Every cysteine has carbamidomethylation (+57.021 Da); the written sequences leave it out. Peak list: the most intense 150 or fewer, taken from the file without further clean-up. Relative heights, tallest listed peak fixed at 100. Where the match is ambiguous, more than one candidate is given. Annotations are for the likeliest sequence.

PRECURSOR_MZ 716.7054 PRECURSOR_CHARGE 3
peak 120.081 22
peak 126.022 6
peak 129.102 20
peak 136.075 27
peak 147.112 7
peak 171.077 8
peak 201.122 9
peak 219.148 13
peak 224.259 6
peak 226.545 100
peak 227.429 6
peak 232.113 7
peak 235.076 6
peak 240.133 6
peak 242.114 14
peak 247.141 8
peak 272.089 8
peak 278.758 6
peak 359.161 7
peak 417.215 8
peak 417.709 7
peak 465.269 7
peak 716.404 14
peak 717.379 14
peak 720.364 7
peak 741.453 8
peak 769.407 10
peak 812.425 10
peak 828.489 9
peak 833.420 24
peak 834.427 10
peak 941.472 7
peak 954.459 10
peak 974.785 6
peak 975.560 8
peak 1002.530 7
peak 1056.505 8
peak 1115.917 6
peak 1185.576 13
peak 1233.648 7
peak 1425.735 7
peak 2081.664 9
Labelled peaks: 147.112 y1 +K | 833.420 y8 | 417.215 y8 2+ | 769.407 y14 2+ | 201.122 b2 +VT | 129.102 y1-H2O | 1185.576 b11-NH3 | 136.075 immonium Y | 834.427 y8 M+1
Rank 1: VTPGQQISVYELPSM(ox)GLQGK
Conf.: 60%
Observed mass: 2147.094 Da

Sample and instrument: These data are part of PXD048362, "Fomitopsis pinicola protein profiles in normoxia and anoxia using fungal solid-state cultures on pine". Species: Fomitopsis pinicola. The proteins underwent trypsin digestion. Instrument of acquisition: Orbitrap Exploris 480.